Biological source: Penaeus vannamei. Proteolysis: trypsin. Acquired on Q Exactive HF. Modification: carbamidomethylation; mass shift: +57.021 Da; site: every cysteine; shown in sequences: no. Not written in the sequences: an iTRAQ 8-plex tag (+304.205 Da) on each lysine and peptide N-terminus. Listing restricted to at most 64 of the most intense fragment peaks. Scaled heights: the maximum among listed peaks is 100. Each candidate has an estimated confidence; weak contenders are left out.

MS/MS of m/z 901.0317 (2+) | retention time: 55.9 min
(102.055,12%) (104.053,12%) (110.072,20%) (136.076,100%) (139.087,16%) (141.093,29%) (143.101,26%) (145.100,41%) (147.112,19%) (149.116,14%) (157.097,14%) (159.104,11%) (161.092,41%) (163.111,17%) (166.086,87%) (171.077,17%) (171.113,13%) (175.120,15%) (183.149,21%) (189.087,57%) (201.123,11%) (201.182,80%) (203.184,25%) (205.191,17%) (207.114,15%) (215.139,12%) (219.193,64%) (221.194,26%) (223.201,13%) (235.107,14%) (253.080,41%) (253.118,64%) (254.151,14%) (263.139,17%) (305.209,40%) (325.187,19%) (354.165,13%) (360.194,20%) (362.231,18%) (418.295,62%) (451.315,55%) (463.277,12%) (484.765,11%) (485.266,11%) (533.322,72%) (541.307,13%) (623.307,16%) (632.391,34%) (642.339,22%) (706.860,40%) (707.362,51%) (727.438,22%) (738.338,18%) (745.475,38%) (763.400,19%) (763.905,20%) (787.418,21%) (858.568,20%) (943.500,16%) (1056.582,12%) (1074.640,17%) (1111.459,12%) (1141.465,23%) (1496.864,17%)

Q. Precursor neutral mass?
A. 1800.049 Da, from (m/z − 1.00728) × 2.

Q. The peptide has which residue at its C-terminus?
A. K = lysine.

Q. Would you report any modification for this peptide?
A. No.

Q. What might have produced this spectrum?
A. IDVLITDFEK
Match confidence: 99%

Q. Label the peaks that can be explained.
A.
| m/z | ion |
|---|---|
| 533.322 | b2 |
| 418.295 | b1 |
| 451.315 | y1 |
| 305.209 | cleaved tag |
| 745.475 | b4 |
| 632.391 | b3 |
| 727.438 | y3 |
| 858.568 | b5 |
| 1074.640 | b7 |
| 943.500 | y5 |
| 102.055 | E immonium |
| 1056.582 | y6 |

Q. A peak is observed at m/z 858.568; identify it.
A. Identity of m/z 858.568: b5 - the first 5 residues (IDVLI), charge 1+.